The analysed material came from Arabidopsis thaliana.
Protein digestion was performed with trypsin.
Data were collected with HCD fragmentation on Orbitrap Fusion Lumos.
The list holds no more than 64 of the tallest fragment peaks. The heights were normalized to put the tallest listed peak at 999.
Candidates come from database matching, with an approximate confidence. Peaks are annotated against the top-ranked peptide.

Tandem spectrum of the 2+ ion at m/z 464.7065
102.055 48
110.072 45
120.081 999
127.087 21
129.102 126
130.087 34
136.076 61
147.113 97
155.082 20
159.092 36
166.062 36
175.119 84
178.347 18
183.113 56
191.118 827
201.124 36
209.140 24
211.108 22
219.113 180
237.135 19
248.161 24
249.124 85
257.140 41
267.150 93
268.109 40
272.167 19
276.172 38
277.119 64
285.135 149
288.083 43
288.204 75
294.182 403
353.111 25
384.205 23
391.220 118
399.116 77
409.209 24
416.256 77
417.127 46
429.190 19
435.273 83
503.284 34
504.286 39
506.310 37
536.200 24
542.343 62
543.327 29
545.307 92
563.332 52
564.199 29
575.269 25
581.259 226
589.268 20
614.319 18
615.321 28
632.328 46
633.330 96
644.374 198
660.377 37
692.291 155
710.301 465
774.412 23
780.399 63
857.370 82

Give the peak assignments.
147.113	y1 +K
294.182	y2 +F
409.209	y3 +D
581.259	y5 +DG
710.301	y6 +E
857.370	y7 +F
429.190	y7++
219.113	b2 +AF
129.102	y1-H2O
130.087	y1-NH3
276.172	y2-H2O
692.291	y6-H2O
191.118	a2
249.124	internal FE-CO
277.119	internal FE
288.083	internal DGD
417.127	internal EDGD
102.055	Imm-E
120.081	Imm-F

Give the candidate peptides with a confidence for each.
AFEDGDFK, probability 99%